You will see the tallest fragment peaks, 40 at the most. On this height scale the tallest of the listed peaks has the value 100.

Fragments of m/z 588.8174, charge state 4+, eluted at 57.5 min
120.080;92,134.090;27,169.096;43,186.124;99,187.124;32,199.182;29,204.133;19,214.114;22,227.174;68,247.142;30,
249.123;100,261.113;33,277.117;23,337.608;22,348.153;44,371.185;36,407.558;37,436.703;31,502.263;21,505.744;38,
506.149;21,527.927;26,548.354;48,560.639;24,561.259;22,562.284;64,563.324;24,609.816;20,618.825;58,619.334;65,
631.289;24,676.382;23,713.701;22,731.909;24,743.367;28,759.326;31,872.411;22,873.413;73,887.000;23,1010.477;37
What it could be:
1. NVFEALSELIILTASHC[Carbamidomethyl]LHGK (confidence 0.90)
PTMs: carbamidomethylation on C17; Chemical formula: C105H170N28O31S; Calculated mass: 2351.2308 Da; Backbone bonds with an ion: 7 of 20; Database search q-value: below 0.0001; Precursor neutral mass: 2351.240 Da; Order not fixed by the main ion series: N1-V2, F3-A5, L6-E8, T13-H19, G20-K21
Annotated peaks:
120.080;92 imm(F),134.090;27 n/a,169.096;43 n/a,186.124;99 a2,187.124;32 n/a,199.182;29 n/a,204.133;19 y2,214.114;22 b2,227.174;68 internal LI,247.142;30 internal VF,
249.123;100 internal FE-CO,261.113;33 n/a,277.117;23 internal FE,337.608;22 n/a,348.153;44 internal FEA,371.185;36 n/a,407.558;37 n/a,436.703;31 n/a,502.263;21 n/a,505.744;38 y9(2+),
506.149;21 n/a,527.927;26 n/a,548.354;48 n/a,560.639;24 n/a,561.259;22 b5,562.284;64 y10(2+),563.324;24 n/a,609.816;20 y11-H2O(2+),618.825;58 y11(2+),619.334;65 n/a,
631.289;24 n/a,676.382;23 n/a,713.701;22 n/a,731.909;24 y13(2+),743.367;28 b7-H2O,759.326;31 n/a,872.411;22 b8-H2O,873.413;73 n/a,887.000;23 n/a,1010.477;37 y9

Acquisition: organism=Homo sapiens. Sample conditions: strain: HepaRG; material: differentiated HepaRG cells; genotype: vector control. Proteins were digested with trypsin. The mass spectrometer was 6550 iFunnel Q-TOF LC/MS.